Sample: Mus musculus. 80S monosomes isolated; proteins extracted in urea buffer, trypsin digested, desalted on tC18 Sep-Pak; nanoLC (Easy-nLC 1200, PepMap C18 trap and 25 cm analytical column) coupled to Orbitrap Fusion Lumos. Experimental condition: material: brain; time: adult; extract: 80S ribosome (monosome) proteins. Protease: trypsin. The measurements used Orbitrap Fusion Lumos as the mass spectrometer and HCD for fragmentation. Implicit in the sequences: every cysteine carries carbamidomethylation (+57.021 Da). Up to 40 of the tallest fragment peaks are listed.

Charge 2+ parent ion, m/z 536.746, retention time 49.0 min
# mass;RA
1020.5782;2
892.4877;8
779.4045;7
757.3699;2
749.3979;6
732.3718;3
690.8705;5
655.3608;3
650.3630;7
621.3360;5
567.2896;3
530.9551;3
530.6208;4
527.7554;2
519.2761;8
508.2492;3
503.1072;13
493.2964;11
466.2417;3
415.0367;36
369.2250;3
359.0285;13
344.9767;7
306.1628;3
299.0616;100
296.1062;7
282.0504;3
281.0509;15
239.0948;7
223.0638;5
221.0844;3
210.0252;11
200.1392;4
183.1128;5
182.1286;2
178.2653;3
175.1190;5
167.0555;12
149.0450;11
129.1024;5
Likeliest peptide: CYQLEFGR, probability 90%
Mods: only the fixed ones | Molecular formula: C47H69N13O14S | Share of listed intensity explained: 8% | Backbone bonds with an ion: 4 of 7 | Source protein: Annexin A7 (Anxa7, Q07076) | Residues: 273-280 | Species: Mus musculus | Stretches of unproven order: C1-Y2, E5-G7
Peaks accounted for:
y1 +R 175.1190
y4 +EFG 508.2492
y5 +L 621.3360
y6 +Q 749.3979
y6-NH3 732.3718
a2 296.1062